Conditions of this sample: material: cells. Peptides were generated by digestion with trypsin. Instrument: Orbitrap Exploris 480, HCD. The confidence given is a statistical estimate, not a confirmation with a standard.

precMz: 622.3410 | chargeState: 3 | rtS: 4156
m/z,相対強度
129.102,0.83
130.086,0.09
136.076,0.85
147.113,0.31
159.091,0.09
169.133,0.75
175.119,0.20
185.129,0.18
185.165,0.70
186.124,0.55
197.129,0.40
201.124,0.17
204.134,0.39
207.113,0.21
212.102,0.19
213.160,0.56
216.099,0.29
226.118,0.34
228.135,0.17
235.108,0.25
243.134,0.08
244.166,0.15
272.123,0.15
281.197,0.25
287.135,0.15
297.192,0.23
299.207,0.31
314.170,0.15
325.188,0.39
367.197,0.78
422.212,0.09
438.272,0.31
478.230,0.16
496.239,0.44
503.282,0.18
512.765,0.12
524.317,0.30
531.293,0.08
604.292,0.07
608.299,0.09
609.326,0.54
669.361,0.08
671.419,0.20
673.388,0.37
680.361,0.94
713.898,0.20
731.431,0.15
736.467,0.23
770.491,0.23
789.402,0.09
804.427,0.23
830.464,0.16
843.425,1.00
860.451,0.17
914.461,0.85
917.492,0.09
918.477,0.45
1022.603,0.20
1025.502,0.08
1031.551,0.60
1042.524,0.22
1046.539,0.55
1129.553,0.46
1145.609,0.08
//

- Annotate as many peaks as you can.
  147.113 -> y1, 204.134 -> y2, 367.197 -> y3, 496.239 -> y4, 609.326 -> y5, 680.361 -> y6, 843.425 -> y7, 422.212 -> y7++, 914.461 -> y8, 1042.524 -> y9, 1129.553 -> y10, 186.124 -> b2, 299.207 -> b3, 524.317 -> b6, 736.467 -> b8, 1022.603 -> b11, 129.102 -> y1-H2O, 130.086 -> y1-NH3, 478.230 -> y4-H2O, 1025.502 -> y9-NH3, 281.197 -> b3-H2O, 185.129 -> int. AL, 185.165 -> int. VI-CO, 201.124 -> int. IS, 207.113 -> int. AY-CO, 213.160 -> int. VI, 216.099 -> int. SQ, 226.118 -> int. PGA, 228.135 -> int. GAV, 235.108 -> int. AY, 243.134 -> int. LE, 287.135 -> int. SQA, 314.170 -> int. ALE, 325.188 -> int. PGAV, 438.272 -> int. PGAVI, 136.076 -> imm(Y)

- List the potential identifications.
  GKLPGAVISQAYALEYGK
Match probability: 0.99

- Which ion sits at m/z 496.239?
  m/z 496.239 represents y4, namely the last 4 residues (EYGK), charge 1+.

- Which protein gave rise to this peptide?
  Adenine phosphoribosyltransferase (apt, A1B843), residues 93 to 110.

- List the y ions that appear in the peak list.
  y1, y2, y3, y4, y5, y6, y7, y8, y9 and y10.